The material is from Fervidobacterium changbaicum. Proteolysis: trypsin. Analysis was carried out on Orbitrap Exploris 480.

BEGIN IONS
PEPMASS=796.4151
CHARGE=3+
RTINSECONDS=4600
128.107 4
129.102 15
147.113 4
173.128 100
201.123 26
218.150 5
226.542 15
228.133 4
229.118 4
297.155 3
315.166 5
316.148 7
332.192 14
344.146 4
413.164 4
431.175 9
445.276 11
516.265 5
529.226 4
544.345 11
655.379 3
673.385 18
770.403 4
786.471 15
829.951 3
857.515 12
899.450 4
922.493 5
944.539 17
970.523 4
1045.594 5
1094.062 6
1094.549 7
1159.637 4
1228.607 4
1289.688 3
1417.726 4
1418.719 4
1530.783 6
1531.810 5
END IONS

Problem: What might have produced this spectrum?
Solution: SIDDINAKLEENTSAIEVLNAK (99%)

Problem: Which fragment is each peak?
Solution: 129.102 [y1-H2O]; 147.113 [y1]; 173.128 [a2]; 201.123 [b2]; 218.150 [y2]; 228.133 [int. IN]; 229.118 [int. ID]; 315.166 [y3-NH3]; 316.148 [b3]; 332.192 [y3]; 344.146 [int. IDD]; 413.164 [b4-H2O]; 431.175 [b4]; 445.276 [y4]; 544.345 [y5]; 655.379 [y6-H2O]; 673.385 [y6]; 786.471 [y7]; 829.951 [y15²⁺]; 857.515 [y8]; 922.493 [y17²⁺]; 944.539 [y9]; 970.523 [b9]; 1045.594 [y10]; 1094.062 [y20²⁺]; 1159.637 [y11]; 1228.607 [b11]; 1417.726 [y13]; 1418.719 [y13 isotope]; 1530.783 [y14]

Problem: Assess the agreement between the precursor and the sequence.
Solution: Calc. m/z 796.4149, error +0.3 ppm.

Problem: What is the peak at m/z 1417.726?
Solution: The ion y13 gives the peak at m/z 1417.726; it corresponds to the last 13 residues (EENTSAIEVLNAK), charge 1+.

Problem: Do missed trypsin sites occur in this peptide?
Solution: Count: 1. Location: after K8.

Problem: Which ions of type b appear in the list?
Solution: b2, b3, b4, b9 and b11.